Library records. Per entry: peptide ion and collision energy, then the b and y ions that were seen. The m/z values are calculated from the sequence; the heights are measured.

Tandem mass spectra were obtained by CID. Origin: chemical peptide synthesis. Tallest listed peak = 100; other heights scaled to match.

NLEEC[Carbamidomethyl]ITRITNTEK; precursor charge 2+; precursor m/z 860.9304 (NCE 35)
m=276.155 i=10 y(2)
m=357.177 i=15 b(3)
m=377.203 i=31 y(3)
m=431.243 i=5 y(7)++
m=486.219 i=14 b(4)
m=491.246 i=32 y(4)
m=538.309 i=13 y(9)++
m=565.287 i=5 b(9)++
m=592.294 i=59 y(5)
m=618.324 i=33 y(10)++
m=646.250 i=10 b(5)
m=672.832 i=17 b(11)++
m=682.846 i=100 y(11)++
m=705.378 i=53 y(6)
m=723.356 i=9 b(12)++
m=747.367 i=100 y(12)++
m=759.334 i=22 b(6)
m=787.878 i=28 b(13)++
m=803.909 i=24 y(13)++
m=962.527 i=60 y(8)
m=1016.483 i=71 b(8)
m=1075.611 i=41 y(9)
m=1129.567 i=87 b(9)
m=1230.615 i=88 b(10)
m=1235.641 i=45 y(10)
m=1344.658 i=75 b(11)
m=1364.684 i=43 y(11)
m=1445.705 i=40 b(12)
m=1493.726 i=22 y(12)
m=1574.748 i=84 b(13)

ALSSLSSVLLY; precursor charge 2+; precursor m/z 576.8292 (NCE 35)
m=182.081 i=35 y(1)
m=185.128 i=2 b(2)
m=272.160 i=2 b(3)
m=295.165 i=28 y(2)
m=359.193 i=3 b(4)
m=408.249 i=25 y(3)
m=472.277 i=31 b(5)
m=507.318 i=12 y(4)
m=559.309 i=51 b(6)
m=594.350 i=23 y(5)
m=646.341 i=10 b(7)
m=681.382 i=39 y(6)
m=745.409 i=23 b(8)
m=794.466 i=3 y(7)
m=858.493 i=44 b(9)
m=881.498 i=5 y(8)
m=968.530 i=3 y(9)
m=971.577 i=100 b(10)

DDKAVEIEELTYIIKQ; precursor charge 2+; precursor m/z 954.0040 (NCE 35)
m=275.171 i=14 y(2)
m=359.156 i=6 b(3)
m=388.255 i=25 y(3)
m=430.193 i=21 b(4)
m=501.340 i=29 y(4)
m=504.292 i=2 y(8)++
m=515.240 i=2 b(9)++
m=529.262 i=32 b(5)
m=568.814 i=1 y(9)++
m=622.306 i=4 b(11)++
m=625.356 i=2 y(10)++
m=658.304 i=31 b(6)
m=664.403 i=43 y(5)
m=703.838 i=8 b(12)++
m=739.411 i=2 y(12)++
m=760.380 i=19 b(13)++
m=765.451 i=46 y(6)
m=771.388 i=44 b(7)
m=816.922 i=11 b(14)++
m=838.977 i=66 y(14)++
m=878.535 i=28 y(7)
m=880.969 i=19 b(15)++
m=896.491 i=100 y(15)++
m=900.431 i=30 b(8)
m=1007.577 i=34 y(8)
m=1029.474 i=19 b(9)
m=1136.620 i=73 y(9)
m=1142.558 i=38 b(10)
m=1243.605 i=34 b(11)
m=1249.704 i=49 y(10)
m=1378.746 i=74 y(11)
m=1406.669 i=34 b(12)
m=1477.815 i=35 y(12)
m=1519.753 i=59 b(13)
m=1548.852 i=25 y(13)
m=1632.837 i=71 b(14)
m=1676.947 i=1 y(14)
m=1760.932 i=6 b(15)